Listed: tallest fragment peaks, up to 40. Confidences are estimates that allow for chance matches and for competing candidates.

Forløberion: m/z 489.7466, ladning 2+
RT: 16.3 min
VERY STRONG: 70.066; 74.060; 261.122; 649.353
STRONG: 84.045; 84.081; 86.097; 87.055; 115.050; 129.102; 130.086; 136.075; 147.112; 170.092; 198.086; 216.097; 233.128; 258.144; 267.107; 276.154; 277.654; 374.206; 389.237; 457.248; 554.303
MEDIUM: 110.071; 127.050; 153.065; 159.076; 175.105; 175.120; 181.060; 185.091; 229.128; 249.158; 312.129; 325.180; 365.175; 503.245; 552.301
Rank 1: GGTNPYIEK [near certain, 99%]
Mass error: -3.2 ppm
Intensity explained: 75%
Bond coverage: 7 of 8
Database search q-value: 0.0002
Organism: Nitrospira moscoviensis
Peak assignments:
y1: 147.112
y2: 276.154
y3: 389.237
y4: 552.301
y5: 649.353
y5++: 325.180
b2: 115.050
b3: 216.097
y1-H2O: 129.102
y1-NH3: 130.086
y2-H2O: 258.144
b3-H2O: 198.086
b4-H2O: 312.129
a2: 87.055
internal GT: 159.076
internal PY-CO: 233.128
internal PY: 261.122
internal PYI: 374.206
internal PYIE: 503.245
imm P: 70.066
imm T: 74.060
imm E-H2O: 84.045
imm K-NH3: 84.081
imm L/I: 86.097
imm Y: 136.075

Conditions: Taxon: Nitrospira moscoviensis. Experimental condition: run type: fraction series; strain: M-1; genome: NZ_CP011801.1; material: cells; medium: NOB mineral salts medium with nitrite; setting: membrane bioreactor, steady state; extract: soluble protein fraction, high pH reversed-phase fractionated; fraction: high pH fraction 2. The protease used was trypsin. The mass spectrometer was Q Exactive.